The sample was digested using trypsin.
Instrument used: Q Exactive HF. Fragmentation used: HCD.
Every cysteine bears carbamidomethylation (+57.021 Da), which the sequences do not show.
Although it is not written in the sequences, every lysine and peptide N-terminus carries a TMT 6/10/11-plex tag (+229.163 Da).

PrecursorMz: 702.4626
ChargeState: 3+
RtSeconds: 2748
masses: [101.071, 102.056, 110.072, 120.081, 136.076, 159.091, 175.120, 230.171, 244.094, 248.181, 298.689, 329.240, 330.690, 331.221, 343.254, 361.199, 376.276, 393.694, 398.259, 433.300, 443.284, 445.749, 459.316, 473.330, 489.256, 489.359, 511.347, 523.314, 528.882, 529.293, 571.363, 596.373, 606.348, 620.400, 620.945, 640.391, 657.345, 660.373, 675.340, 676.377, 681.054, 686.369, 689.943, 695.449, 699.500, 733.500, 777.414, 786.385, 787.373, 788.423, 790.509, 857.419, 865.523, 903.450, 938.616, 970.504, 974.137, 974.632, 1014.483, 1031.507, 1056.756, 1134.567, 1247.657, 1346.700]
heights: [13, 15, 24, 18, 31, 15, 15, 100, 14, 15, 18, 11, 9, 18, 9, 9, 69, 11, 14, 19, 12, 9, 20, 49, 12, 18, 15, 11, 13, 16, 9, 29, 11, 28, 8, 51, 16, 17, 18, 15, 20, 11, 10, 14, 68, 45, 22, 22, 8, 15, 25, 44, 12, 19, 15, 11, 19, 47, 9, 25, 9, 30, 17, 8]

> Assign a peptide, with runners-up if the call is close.
PALEPQAIKPILK
Chance of being right: 99%
Lower-ranked matches: none found

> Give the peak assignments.
376.276 -> y1, 489.359 -> y2, 699.500 -> y4, 1056.756 -> y5, 528.882 -> y5^2, 620.945 -> y7^2, 733.500 -> y9^2, 398.259 -> b2, 511.347 -> b3, 640.391 -> b4, 101.071 -> immonium Q, 102.056 -> immonium E, 230.171 -> intact tag

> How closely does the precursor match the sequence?
Calc. m/z 702.4604, error +3.2 ppm.

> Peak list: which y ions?
y1, y2, y4, y5, y7 and y9.

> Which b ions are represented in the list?
b2, b3 and b4.

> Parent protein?
Stalled ribosome sensor GCN1 (Gcn1, F1LRI5), residues 2583 to 2595 (other genes whose proteins hold it: 1).